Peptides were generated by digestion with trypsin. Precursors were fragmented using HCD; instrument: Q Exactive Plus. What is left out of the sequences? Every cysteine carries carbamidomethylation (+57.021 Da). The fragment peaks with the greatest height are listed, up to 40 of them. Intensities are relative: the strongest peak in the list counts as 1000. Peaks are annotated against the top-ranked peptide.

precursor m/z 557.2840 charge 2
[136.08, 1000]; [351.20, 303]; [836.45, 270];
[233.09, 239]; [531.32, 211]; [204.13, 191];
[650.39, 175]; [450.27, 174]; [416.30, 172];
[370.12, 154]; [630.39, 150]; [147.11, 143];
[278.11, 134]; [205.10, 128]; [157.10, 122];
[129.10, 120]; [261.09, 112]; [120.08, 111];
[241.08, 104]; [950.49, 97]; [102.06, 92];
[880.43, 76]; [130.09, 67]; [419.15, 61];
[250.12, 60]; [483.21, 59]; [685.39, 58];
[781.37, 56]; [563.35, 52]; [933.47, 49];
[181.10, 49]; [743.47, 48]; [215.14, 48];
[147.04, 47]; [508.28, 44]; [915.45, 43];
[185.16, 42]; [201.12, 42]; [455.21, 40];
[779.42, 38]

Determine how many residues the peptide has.
Residues: 10.

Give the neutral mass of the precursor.
(m/z − 1.00728) × 2 = 1112.553 Da.

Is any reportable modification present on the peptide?
No, nothing to report.

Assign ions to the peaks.
136.08 → immonium Y
351.20 → y3+
836.45 → y8+
204.13 → y2+
650.39 → y6+
450.27 → y4+
147.11 → y1+
278.11 → b2+
129.10 → y1-H2O+
261.09 → b2-NH3+
120.08 → immonium F
950.49 → y9+
102.06 → immonium E
130.09 → y1-NH3+
250.12 → a2+
563.35 → y5+
933.47 → y9-NH3+
201.12 → SI internal

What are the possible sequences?
YNGESIVFGK
Confidence: secure

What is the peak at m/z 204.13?
Identity of m/z 204.13: y2+ - the last 2 residues (GK), charge 1+.

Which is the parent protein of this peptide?
RRM domain-containing protein (AXG93_3040s1350, A0A176VZU7), residues 225 to 234.

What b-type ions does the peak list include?
b2.

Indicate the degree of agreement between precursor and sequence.
Computed m/z 557.2824, giving +2.9 ppm error.